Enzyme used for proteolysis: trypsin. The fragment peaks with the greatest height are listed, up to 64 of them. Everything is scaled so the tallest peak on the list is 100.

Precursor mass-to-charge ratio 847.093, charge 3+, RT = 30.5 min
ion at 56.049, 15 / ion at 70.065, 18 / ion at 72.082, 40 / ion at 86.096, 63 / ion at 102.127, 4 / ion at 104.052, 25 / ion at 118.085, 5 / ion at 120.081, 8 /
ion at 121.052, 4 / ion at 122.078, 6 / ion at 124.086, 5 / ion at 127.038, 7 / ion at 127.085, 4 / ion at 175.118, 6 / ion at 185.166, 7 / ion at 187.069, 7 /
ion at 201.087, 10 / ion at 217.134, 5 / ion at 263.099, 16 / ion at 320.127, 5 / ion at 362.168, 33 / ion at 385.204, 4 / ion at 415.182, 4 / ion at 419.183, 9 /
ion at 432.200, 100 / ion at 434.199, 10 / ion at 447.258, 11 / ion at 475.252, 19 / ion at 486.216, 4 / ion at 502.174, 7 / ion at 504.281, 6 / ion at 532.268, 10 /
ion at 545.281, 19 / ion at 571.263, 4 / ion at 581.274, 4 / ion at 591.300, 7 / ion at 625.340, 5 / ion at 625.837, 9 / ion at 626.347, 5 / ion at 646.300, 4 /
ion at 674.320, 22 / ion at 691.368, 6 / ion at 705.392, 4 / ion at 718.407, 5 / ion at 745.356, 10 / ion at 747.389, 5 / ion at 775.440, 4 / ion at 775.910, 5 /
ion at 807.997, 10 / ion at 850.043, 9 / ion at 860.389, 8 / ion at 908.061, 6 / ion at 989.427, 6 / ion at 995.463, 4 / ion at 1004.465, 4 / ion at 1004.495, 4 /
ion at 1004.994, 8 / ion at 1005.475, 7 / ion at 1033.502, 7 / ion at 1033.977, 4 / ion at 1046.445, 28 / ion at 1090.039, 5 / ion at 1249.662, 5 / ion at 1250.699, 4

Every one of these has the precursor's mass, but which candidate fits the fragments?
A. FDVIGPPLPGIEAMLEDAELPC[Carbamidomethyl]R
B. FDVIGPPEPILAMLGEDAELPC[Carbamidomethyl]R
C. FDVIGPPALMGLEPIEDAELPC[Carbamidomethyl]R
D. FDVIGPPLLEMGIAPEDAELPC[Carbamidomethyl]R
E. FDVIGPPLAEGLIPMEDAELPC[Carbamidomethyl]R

Option B. b and y ions that find a matching peak: 12 for A, 14 for B, 12 for C, 12 for D and 12 for E.

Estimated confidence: 0.99
Fragment assignments: 70.065 is Imm-P, 72.082 is Imm-V, 86.096 is Imm-L/I, 104.052 is Imm-M, 120.081 is Imm-F, 175.118 is y1, 187.069 is int GE, 201.087 is int AE, 263.099 is b2, 362.168 is b3, 385.204 is int DVIG, 415.182 is y3-NH3, 432.200 is y3, 447.258 is a4, 475.252 is b4, 486.216 is y8-H2O²⁺, 532.268 is b5, 545.281 is y4, 571.263 is y10-H2O²⁺, 674.320 is y5, 745.356 is y6, 860.389 is y7, 989.427 is y8, 1004.495 is y18²⁺, 1004.994 is y18²⁺+i, 1046.445 is y9, 1249.662 is b12